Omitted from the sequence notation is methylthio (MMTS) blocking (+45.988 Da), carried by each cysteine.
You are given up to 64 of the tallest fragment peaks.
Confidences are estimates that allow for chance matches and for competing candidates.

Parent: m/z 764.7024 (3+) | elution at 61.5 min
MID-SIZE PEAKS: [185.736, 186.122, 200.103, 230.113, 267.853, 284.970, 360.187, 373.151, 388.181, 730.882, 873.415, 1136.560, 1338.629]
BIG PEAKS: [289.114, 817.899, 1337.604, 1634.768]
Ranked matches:
- SSNVAAQPSLSDASSGSNDKELK, probability 60%
- something else, probability 40%
Fragment matches:
817.899 y(16)++
1634.768 y(16)
289.114 b(3)
1337.604 y(13)
388.181 b(4)
873.415 y(8)-NH3
360.187 a(4)
200.103 internal AQ

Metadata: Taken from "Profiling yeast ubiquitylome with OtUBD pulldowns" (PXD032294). Sampled organism(s): Saccharomyces cerevisiae. Digestion of the proteins employed trypsin. Instrument used: Q Exactive.